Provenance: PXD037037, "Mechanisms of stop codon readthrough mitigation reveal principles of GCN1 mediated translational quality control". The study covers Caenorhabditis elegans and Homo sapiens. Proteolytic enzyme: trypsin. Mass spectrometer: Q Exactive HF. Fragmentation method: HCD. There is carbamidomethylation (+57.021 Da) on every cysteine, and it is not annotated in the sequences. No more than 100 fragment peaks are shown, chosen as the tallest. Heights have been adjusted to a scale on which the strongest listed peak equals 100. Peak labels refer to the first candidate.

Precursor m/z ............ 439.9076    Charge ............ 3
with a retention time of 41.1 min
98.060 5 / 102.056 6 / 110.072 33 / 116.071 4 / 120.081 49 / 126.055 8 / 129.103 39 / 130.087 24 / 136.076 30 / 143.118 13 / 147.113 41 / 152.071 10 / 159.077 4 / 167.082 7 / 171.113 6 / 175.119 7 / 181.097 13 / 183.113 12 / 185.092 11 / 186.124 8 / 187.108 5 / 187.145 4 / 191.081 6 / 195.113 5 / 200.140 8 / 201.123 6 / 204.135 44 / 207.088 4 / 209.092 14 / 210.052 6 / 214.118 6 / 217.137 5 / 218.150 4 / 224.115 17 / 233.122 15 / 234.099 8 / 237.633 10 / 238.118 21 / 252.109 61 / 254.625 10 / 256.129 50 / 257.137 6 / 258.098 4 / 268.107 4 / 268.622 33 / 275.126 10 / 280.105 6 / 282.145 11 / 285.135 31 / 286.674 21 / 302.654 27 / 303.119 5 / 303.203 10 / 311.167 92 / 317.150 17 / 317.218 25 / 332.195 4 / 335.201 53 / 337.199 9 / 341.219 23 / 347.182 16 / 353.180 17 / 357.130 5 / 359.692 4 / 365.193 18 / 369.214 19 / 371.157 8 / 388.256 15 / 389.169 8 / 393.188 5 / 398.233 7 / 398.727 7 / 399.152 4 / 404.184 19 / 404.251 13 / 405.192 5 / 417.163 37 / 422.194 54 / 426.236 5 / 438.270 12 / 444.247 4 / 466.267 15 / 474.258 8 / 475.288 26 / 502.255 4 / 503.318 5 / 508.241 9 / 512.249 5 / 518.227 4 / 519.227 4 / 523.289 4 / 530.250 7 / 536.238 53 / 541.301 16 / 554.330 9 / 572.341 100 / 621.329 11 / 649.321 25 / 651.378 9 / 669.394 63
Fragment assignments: {"147.11": "y1", "204.14": "y2", "317.22": "y3", "388.26": "y4", "475.29": "y5", "572.34": "y6", "286.67": "y6++", "669.39": "y7", "335.20": "y7++", "285.14": "b2", "422.19": "b3", "536.24": "b4", "268.62": "b4++", "649.32": "b5", "129.10": "y1-H2O", "130.09": "y1-NH3", "186.12": "y2-H2O", "187.11": "y2-NH3", "554.33": "y6-H2O", "651.38": "y7-H2O", "404.18": "b3-H2O", "518.23": "b4-H2O", "257.14": "a2", "508.24": "a4", "621.33": "a5", "143.12": "int(LG-CO)", "159.08": "int(SA)", "167.08": "int(PS-H2O)", "171.11": "int(LG)", "185.09": "int(PS)", "195.11": "int(PP)", "224.12": "int(HN-CO)", "238.12": "int(PSA-H2O)", "252.11": "int(HN)", "256.13": "int(PSA)", "275.13": "int(HH)", "282.15": "int(PPS)", "353.18": "int(PPSA)", "365.19": "int(HNI)", "369.21": "int(PSAL)", "389.17": "int(HHN)", "426.24": "int(PSALG)", "466.27": "int(PPSAL)", "502.26": "int(HHNI)", "523.29": "int(PPSALG)", "110.07": "imm(H)", "120.08": "imm(F)"}
Match: FHHNIPPSALGK - confident
Chemical formula: C61H92N18O15 | Monoisotopic mass: 1316.6990 Da | Explained intensity: 66% | Cleavages seen: 10 of 11 | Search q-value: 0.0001 | Species: Caenorhabditis elegans